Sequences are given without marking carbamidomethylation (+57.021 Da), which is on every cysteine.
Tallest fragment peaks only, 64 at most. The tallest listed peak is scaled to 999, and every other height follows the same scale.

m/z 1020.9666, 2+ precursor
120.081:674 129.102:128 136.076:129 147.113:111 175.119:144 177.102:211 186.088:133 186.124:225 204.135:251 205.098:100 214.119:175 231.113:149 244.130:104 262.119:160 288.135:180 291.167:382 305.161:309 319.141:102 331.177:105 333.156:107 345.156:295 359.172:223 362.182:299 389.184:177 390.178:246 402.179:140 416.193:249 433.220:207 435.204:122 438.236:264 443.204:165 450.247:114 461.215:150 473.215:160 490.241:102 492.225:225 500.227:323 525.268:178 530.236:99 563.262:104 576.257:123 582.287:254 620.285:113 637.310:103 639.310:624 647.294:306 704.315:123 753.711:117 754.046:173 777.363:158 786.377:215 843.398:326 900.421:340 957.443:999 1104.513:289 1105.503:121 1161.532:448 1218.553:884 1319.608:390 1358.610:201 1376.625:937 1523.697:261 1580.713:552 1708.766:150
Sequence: AGGFGAGFGTGGFGGGFGGSFSGK
Probability: 0.99
Molecular formula: C93H125N25O28 | Mass error: +3.0 ppm | Precursor neutral mass: 2039.919 Da
Assignments: 120.081 is imm F, 129.102 is y1-H2O, 147.113 is y1, 177.102 is int(GF-CO), 186.088 is b3, 186.124 is y2-H2O, 204.135 is y2, 205.098 is int(GF), 262.119 is int(GGF), 291.167 is y3, 305.161 is a4, 319.141 is int(GGFG), 333.156 is b4, 362.182 is a5, 390.178 is b5, 433.220 is a6, 438.236 is y4, 443.204 is b6-H2O, 461.215 is b6, 500.227 is b7-H2O, 525.268 is y5, 582.287 is y6, 639.310 is y7, 647.294 is b8-H2O, 704.315 is b9-H2O, 786.377 is y8, 843.398 is y9, 900.421 is y10, 957.443 is y11, 1104.513 is y12, 1161.532 is y13, 1218.553 is y14, 1319.608 is y15, 1358.610 is y16-H2O, 1376.625 is y16, 1523.697 is y17, 1580.713 is y18, 1708.766 is y20

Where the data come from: The biological source of the sample is Homo sapiens. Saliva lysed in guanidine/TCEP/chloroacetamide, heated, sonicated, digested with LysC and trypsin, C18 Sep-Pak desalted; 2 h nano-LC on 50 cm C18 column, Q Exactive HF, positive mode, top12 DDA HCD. Sample details: material: stimulated saliva; extract: LysC and trypsin digest; method: nano-LC C18 reversed phase, Q Exactive HF, top12 DDA HCD. The experiment used HCD for fragmentation.